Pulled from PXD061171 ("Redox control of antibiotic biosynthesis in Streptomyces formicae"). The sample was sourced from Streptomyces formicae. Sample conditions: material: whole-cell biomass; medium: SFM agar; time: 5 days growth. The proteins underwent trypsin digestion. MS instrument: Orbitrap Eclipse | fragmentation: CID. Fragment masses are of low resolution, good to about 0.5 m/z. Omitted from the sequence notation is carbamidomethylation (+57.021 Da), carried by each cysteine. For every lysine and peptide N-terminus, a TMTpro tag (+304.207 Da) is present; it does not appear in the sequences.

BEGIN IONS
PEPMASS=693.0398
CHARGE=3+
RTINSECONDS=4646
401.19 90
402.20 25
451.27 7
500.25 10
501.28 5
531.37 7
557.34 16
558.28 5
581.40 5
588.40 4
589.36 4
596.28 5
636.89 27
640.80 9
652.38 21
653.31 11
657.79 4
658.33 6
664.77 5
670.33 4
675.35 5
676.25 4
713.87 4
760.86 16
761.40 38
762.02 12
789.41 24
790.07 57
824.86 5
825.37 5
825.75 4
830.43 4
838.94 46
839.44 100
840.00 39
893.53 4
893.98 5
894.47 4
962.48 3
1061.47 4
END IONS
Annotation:
mz,ion
401.19,y3+
402.20,y3+ 13C
500.25,y4+
557.34,y5+
558.28,y5+ 13C
581.40,b2+
640.80,b8++
652.38,b3+
664.77,y11++
670.33,y6+
761.40,b10++
789.41,b11++
839.44,b12++
Interpretation: YLAPLCQEQLGVPER
Probability: 0.99
Mods: only the fixed ones; Elemental formula: C86[13C]7H150N22[15N]2O27S; Monoisotopic mass: 2076.0999 Da; Error: -1.1 ppm; Explained intensity: 54%; Bonds covered: 8 of 14; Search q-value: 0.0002; From protein: Siderophore synthetase component, ligase (KY5_5929, A0A291QHF0); Taxon: Streptomyces formicae; Observed mass: 2076.098 Da; Residues the ladder does not order: Y1-L2, L5-E8, P13-R15